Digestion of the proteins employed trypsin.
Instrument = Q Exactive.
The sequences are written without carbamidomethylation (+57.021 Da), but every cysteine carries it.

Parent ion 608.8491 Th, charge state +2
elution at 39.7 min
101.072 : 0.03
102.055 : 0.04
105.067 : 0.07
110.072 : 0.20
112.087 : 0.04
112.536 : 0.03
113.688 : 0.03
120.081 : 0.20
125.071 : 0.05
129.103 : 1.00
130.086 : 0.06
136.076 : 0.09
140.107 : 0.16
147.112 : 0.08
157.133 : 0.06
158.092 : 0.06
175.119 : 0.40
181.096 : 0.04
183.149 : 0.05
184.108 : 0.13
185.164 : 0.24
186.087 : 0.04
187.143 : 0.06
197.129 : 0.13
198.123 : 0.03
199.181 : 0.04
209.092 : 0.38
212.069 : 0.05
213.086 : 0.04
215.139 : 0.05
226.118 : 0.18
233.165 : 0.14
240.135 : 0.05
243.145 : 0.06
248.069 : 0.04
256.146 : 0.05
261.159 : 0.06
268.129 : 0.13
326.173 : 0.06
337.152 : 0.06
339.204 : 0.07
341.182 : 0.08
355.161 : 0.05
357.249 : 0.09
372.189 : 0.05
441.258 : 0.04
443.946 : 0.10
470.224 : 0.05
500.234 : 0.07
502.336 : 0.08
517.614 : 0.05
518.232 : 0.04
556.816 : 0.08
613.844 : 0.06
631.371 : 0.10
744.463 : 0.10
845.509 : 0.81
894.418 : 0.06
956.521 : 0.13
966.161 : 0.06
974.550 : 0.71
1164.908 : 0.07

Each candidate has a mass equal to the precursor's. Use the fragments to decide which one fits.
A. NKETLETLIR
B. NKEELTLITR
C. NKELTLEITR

Answer A: NKETLETLIR. Matching b and y ions: 8 for A, 6 for B and 6 for C.

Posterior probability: 99%
Interpreted peaks: 102.055 (Imm-E), 112.087 (Imm-R-NH3), 158.092 (y1-NH3), 175.119 (y1), 226.118 (b2-NH3), 243.145 (b2), 355.161 (b3-NH3), 372.189 (b3), 502.336 (y4), 631.371 (y5), 744.463 (y6), 845.509 (y7), 974.550 (y8)